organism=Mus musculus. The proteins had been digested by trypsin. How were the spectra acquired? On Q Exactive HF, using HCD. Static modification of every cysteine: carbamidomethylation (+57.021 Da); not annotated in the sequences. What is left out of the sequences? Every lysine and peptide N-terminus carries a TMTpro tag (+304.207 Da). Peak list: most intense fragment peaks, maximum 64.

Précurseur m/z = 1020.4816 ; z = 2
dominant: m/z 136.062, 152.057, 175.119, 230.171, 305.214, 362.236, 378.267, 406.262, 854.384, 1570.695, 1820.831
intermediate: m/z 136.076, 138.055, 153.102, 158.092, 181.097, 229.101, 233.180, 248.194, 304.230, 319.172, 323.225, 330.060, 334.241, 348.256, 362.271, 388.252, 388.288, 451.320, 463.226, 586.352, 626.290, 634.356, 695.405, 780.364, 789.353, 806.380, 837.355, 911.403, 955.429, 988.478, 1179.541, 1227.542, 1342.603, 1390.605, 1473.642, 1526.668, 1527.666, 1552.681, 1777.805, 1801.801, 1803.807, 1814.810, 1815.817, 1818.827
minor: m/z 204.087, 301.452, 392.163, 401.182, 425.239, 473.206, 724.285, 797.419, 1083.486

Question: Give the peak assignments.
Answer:
imm. Y 136.076
y_1-NH3 158.092
y_1 175.119
intact tag 305.214
y_3 319.172
a_1 378.267
int PMY 392.163
b_1 406.262
y_5 463.226
b_3-CH4SO 586.352
y_6 626.290
y_8-NH3 837.355
y_8 854.384
y_9 955.429
precursor-CH4SO(2+) 988.478
y_10 1083.486
y_12 1227.542
y_13 1390.605
y_14-CH4SO 1473.642
y_15-CH4SO 1570.695

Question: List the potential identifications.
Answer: TPM[Oxidation]YGSQTPMYGSGSR
ID confidence: very strong
Other candidates: none in contention

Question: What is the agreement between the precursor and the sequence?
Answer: The m/z should be 1020.4779 in theory, so the error is +3.6 ppm.

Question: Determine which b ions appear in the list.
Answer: b1.

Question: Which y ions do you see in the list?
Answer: y1, y3, y5, y6, y8, y9, y10, y12 and y13.